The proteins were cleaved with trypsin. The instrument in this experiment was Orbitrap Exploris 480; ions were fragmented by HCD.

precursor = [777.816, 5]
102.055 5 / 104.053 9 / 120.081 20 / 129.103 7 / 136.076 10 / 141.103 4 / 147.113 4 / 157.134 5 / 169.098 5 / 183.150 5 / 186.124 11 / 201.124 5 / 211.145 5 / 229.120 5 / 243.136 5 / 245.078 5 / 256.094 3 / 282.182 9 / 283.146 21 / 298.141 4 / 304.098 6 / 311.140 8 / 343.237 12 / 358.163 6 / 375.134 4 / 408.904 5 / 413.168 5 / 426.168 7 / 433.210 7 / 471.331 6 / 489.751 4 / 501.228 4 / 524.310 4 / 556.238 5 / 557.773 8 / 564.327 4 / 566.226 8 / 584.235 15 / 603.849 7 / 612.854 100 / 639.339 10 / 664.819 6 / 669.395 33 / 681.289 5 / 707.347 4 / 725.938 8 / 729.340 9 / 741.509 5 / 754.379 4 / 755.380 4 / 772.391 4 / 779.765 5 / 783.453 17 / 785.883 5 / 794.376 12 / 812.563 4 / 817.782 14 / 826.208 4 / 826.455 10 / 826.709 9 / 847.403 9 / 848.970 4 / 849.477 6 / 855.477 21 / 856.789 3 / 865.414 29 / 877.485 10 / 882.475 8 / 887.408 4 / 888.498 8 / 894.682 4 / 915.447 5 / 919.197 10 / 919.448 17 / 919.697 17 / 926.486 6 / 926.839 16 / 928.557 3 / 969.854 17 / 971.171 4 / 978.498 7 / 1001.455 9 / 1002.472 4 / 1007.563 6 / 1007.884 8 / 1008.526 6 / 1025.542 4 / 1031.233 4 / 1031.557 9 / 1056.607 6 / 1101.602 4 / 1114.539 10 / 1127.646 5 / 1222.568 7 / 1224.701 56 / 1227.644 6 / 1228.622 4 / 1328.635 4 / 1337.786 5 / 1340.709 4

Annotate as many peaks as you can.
{"147.113": "y1", "343.237": "y3", "471.331": "y4", "741.509": "y7", "1056.607": "y10", "1127.646": "y11", "564.327": "y11^2+", "1224.701": "y12", "612.854": "y12^2+", "408.904": "y12^3+", "1337.786": "y13", "669.395": "y13^2+", "725.938": "y14^2+", "783.453": "y15^2+", "848.970": "y16^2+", "877.485": "y17^2+", "779.765": "y23^3+", "817.782": "y24^3+", "855.477": "y25^3+", "888.498": "y26^3+", "926.839": "y27^3+", "969.854": "y28^3+", "1031.233": "y30^3+", "311.140": "b2", "426.168": "b3", "584.235": "b5", "681.289": "b6", "794.376": "b7", "865.414": "b8", "978.498": "b9", "1222.568": "b11", "129.103": "y1-18", "603.849": "y12-18^2+", "566.226": "b5-18", "847.403": "b8-18", "283.146": "a2", "141.103": "int. AP-28", "169.098": "int. AP", "183.150": "int. PL-28", "201.124": "int. ID-28", "211.145": "int. PL", "229.120": "int. ID", "243.136": "int. IE", "245.078": "int. ED", "282.182": "int. APL", "298.141": "int. PAE", "304.098": "int. GMD", "358.163": "int. IED", "375.134": "int. AGMD", "413.168": "int. PAED", "524.310": "int. PLAIE", "639.339": "int. PLAIED", "102.055": "Imm-E", "104.053": "Imm-M", "120.081": "Imm-F", "136.076": "Imm-Y", "849.477": "y16^2+ 13C"}

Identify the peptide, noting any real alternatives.
FYDSAPLAIEDVLNGRIDAAGMDILPAEDAAAKKPVK
P(correct): 99%

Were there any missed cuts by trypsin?
Cleavage did not occur after R16 and K33; the total is 2.

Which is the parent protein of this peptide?
Amino acid ABC transporter, periplasmic amino acid-binding protein (DVU_0386, Q72F29, Nitratidesulfovibrio vulgaris), residues 163 to 199.